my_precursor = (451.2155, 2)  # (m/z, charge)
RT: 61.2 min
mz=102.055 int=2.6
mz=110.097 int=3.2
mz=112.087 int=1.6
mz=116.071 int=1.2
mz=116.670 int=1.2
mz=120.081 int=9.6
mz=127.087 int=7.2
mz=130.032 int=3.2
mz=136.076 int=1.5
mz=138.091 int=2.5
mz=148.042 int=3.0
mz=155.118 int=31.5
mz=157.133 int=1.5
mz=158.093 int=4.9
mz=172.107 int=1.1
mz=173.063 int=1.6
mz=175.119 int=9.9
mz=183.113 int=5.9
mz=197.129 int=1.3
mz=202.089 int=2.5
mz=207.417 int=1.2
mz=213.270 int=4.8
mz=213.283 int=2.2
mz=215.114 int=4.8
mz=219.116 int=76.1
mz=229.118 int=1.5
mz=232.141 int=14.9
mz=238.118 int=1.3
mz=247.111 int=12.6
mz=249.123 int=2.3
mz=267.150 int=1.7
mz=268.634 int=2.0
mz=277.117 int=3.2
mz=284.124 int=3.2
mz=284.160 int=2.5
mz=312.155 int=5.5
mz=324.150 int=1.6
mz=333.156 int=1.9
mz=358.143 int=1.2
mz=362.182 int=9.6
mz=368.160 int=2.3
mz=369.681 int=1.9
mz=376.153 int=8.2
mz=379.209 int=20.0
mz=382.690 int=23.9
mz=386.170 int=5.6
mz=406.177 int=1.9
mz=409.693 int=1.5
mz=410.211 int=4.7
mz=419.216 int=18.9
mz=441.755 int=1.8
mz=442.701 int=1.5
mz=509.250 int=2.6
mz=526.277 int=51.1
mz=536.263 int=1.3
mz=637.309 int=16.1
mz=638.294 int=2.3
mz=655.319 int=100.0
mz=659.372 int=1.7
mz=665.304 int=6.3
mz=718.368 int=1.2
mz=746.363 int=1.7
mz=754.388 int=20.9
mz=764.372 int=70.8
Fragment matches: y(1) = 175.119; y(2) = 232.141; y(3) = 379.209; y(4) = 526.277; y(5) = 655.319; y(6) = 754.388; b(2) = 247.111; b(3) = 376.153; y(1)-NH3 = 158.093; y(2)-NH3 = 215.114; y(3)-NH3 = 362.182; y(4)-NH3 = 509.250; y(5)-H2O = 637.309; y(5)-NH3 = 638.294; b(2)-CH4SO = 183.113; b(3)-CH4SO = 312.155; b(3)-H2O = 358.143; a(2) = 219.116; prec-CH4SO++ = 419.216; prec-NH3++ = 442.701; int. VE = 229.118; int. EF-CO = 249.123; int. EF = 277.117; E immonium = 102.055; R-NH3 immonium = 112.087; F immonium = 120.081
Assignment: M[+15.9949]VEFFGR
Confidence: firm, 99%
Close rivals: n/a
Chemical formula: C41H60N10O11S; Calculated mass: 900.4164 Da; Explained intensity: 66%; Backbone bonds with an ion: 6 of 6; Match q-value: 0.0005; Order not fixed by the main ion series: none

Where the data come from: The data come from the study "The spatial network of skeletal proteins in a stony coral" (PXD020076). The sample was prepared from Stylophora pistillata. The sample: material: skeleton (cleaned skeletal powder); treatment: BS3 cross-linking; extract: EDTA-soluble skeletal organic matrix. Protein digestion was performed with trypsin. Data acquired on Q Exactive HF.